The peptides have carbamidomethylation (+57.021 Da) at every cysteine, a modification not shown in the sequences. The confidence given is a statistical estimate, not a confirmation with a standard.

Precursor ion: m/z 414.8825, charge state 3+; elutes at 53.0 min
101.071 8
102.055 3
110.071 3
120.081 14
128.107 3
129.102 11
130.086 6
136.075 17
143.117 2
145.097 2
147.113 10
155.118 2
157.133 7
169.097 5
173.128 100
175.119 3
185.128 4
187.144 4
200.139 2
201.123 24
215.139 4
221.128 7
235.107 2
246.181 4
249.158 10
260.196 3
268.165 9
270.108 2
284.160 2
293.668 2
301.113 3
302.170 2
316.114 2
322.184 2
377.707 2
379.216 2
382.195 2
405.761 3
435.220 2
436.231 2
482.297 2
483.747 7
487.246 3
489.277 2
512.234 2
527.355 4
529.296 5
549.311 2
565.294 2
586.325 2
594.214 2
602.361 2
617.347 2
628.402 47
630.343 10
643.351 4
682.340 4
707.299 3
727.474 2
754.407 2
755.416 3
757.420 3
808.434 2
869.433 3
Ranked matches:
* LYPDHEDLLK (prob. 99%)
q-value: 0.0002
Identified fragments: 147.113 = y1, 260.196 = y2, 187.144 = y3++, 617.347 = y5, 754.407 = y6, 377.707 = y6++, 869.433 = y7, 435.220 = y7++, 483.747 = y8++, 129.102 = y1-H2O, 130.086 = y1-NH3, 249.158 = a2, 102.055 = imm. E, 110.071 = imm. H, 136.075 = imm. Y

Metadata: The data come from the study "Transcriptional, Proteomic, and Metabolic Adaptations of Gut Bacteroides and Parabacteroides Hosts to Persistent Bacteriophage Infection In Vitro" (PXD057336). Proteolysis was carried out with trypsin. Measured on Orbitrap Exploris 480 (HCD).